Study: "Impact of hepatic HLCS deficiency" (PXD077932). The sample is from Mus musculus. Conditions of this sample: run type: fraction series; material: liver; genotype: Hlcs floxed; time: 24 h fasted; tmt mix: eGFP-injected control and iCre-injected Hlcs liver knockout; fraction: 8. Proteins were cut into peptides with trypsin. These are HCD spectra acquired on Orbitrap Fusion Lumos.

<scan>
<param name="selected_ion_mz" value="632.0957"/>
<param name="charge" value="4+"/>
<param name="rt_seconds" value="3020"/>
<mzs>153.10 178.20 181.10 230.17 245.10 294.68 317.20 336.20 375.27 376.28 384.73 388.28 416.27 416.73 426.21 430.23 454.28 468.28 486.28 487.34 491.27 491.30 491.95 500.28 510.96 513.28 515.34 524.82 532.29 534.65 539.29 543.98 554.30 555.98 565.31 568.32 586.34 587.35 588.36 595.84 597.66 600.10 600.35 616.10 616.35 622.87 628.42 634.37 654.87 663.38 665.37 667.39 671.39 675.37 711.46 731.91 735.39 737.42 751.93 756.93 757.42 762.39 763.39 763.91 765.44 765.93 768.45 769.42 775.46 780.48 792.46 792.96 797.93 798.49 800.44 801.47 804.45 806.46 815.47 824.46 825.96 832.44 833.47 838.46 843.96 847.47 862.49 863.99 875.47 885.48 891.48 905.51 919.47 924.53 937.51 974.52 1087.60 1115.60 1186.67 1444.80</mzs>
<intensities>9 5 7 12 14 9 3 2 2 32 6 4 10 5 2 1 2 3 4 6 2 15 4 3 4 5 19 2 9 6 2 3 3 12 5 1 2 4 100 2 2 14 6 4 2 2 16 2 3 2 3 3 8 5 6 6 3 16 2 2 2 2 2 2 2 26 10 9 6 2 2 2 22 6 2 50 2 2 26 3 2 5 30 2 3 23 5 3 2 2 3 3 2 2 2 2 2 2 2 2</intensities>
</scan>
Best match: [+229.1629]-SVVLM[+15.9949]SHLGRPDGVPM[+15.9949]PDK[+229.1629]
Confidence: near certain
Modifications: a TMT 6/10/11-plex tag on the N-terminus, oxidation on M5, oxidation on M16 and a TMT 6/10/11-plex tag on K19
Chemical formula: C104[13C]8H187N27[15N]2O32S2
Calculated mass: 2524.3547 Da
Error: -0.4 ppm
Share of listed intensity explained: 56%
Bond coverage: 15 of 18
Organism: Mus musculus
Neutral mass: 2524.354 Da
Identified fragments: 376.28 (y1), 491.30 (y2), 588.36 (y3), 294.68 (y3²⁺), 735.39 (y4), 832.44 (y5), 416.73 (y5²⁺), 763.91 (y12²⁺), 317.20 (b1), 416.27 (b2), 515.34 (b3), 628.42 (b4), 775.46 (b5), 862.49 (b6), 500.28 (b7²⁺), 663.38 (b10²⁺), 769.42 (b12²⁺), 513.28 (b12³⁺), 797.93 (b13²⁺), 532.29 (b13³⁺), 847.47 (b14²⁺), 565.31 (b14³⁺), 597.66 (b15³⁺), 671.39 (y4-CH4SO), 768.45 (y5-CH4SO), 384.73 (y5-CH4SO²⁺), 924.53 (y7-CH4SO), 731.91 (y12-CH4SO²⁺), 711.46 (b5-CH4SO), 798.49 (b6-CH4SO), 491.27 (b7-H2O²⁺), 654.87 (b10-NH3²⁺), 838.46 (b14-H2O²⁺), 388.28 (a2), 487.34 (a3), 616.10 (p-CH4SO⁴⁺), 245.10 (PM[+15.9949] internal), 426.21 (GRPD internal), 230.17 (whole tag), 616.35 (p-CH4SO⁴⁺ M+1)